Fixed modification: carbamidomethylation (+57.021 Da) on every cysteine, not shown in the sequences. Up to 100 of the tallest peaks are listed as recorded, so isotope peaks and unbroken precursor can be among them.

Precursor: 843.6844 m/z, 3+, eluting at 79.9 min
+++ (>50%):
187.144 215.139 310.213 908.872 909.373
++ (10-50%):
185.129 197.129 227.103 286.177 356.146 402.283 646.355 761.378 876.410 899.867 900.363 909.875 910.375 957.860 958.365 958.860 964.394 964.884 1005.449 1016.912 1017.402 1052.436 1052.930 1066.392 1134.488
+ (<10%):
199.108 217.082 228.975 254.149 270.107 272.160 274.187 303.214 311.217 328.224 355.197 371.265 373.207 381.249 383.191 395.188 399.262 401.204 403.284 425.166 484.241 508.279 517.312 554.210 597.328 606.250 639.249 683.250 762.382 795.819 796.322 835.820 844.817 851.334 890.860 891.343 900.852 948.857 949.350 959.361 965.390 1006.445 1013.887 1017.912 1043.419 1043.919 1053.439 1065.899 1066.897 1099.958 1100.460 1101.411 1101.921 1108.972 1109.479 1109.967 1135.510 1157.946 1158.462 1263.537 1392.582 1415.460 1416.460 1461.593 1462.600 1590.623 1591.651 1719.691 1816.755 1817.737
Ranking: {"LTLASEPEES[Phospho]EEEEDDEDVRK": 0.99}
Mods: phosphorylation on S10 | Theoretical neutral mass: 2528.0327 Da | Precursor mass error: -0.5 ppm | Share of listed intensity explained: 82% | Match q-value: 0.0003 | Order not shown by the fragments: L1-T2, S5-E6, P7-S10, R20-K21
Fragment assignments: 185.129 LA internal | 187.144 a2 | 197.129 b2-H2O | 199.108 EP-CO internal | 215.139 b2 | 217.082 SE internal | 227.103 EP internal | 254.149 LAS-H2O internal | 272.160 LAS internal | 286.177 TLA internal | 303.214 y2 | 310.213 b3-H2O | 311.217 b3-H2O M+1 | 328.224 b3 | 356.146 EPE internal | 371.265 a4 | 373.207 TLAS internal | 381.249 b4-H2O | 399.262 b4 | 401.204 LASE internal | 402.283 y3 | 403.284 y3 M+1 | 517.312 y4 | 597.328 b6-H2O | 646.355 y5 | 761.378 y6 | 762.382 y6 M+1 | 795.819 y13-H3PO4(2+) | 796.322 y13-H3PO4(2+) M+1 | 835.820 y13-H2O(2+) | 876.410 y7 | 908.872 y15-H3PO4(2+) | 909.373 y15-H3PO4(2+) M+1 | 909.875 y15-H3PO4(2+) M+2 | 910.375 y15-H3PO4(2+) M+3 | 948.857 y15-H2O(2+) | 957.860 y15(2+) | 958.365 y15(2+) M+1 | 958.860 y15(2+) M+2 | 959.361 y15(2+) M+3 | 1005.449 y8 | 1006.445 y8 M+1 | 1016.912 y17-H3PO4(2+) | 1052.436 y18-H3PO4(2+) | 1052.930 y18-H3PO4(2+) M+1 | 1053.439 y18-H3PO4(2+) M+2 | 1065.899 y17(2+) | 1066.392 y17(2+) M+1 | 1066.897 y17(2+) M+2 | 1101.411 y18(2+) | 1101.921 y18(2+) M+1 | 1108.972 y19-H3PO4(2+) | 1109.479 y19-H3PO4(2+) M+1 | 1134.488 y9 | 1157.946 y19(2+) | 1263.537 y10 | 1392.582 y11 | 1461.593 y12-H3PO4 | 1462.600 y12-H3PO4 M+1 | 1590.623 y13-H3PO4 | 1719.691 y14-H3PO4 | 1816.755 y15-H3PO4

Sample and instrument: Taxon: Caenorhabditis elegans. Sample conditions: material: whole animals, neuronal proteins labelled by TurboID; genotype: pan-neuronal pkc-1(A160E) gain of function; pan-neuronal TurboID; time: young adult; extract: streptavidin-enriched proteins, phosphopeptides. Digestion: trypsin. Fragmentation by HCD; spectra measured on Q Exactive HF.